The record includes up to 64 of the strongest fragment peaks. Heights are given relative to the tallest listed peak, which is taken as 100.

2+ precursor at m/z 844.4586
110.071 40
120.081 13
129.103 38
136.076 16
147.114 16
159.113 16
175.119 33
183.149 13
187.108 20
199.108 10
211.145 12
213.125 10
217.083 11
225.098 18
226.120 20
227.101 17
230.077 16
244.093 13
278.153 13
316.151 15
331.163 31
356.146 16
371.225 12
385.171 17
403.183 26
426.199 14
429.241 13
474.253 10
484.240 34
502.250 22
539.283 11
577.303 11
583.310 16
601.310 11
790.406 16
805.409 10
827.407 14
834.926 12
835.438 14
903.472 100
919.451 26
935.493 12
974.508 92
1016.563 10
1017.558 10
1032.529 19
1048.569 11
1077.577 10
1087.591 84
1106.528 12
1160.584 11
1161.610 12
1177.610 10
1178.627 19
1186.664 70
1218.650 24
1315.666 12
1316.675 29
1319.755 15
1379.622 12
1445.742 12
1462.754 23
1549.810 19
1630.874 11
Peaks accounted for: 175.119 [y1+], 903.472 [y8+], 974.508 [y9+], 1087.591 [y10+], 1186.664 [y11+], 187.108 [b2+], 403.183 [b4+], 502.250 [b5+], 385.171 [b4-H2O+], 484.240 [b5-H2O+], 583.310 [b6-H2O+], 159.113 [a2+], 474.253 [a5+], 183.149 [internal PL-CO], 211.145 [internal PL], 217.083 [internal TD], 316.151 [internal VTD]
Top candidate: SVTDVVIAPLC(+57.02)TSIGR (probable, 90%)
Mass error: +3.1 ppm
Matched intensity: 44%
Cleavages seen: 7 of 15
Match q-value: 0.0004
Organism: Bos taurus
Observed mass: 1686.903 Da

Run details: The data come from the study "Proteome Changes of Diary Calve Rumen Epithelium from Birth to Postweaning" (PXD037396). The sample derives from Bos taurus. Recorded for this sample: strain: Holstein; material: rumen epithelium. Proteins were cut into peptides with trypsin. Run on Q Exactive HF, fragmented with HCD.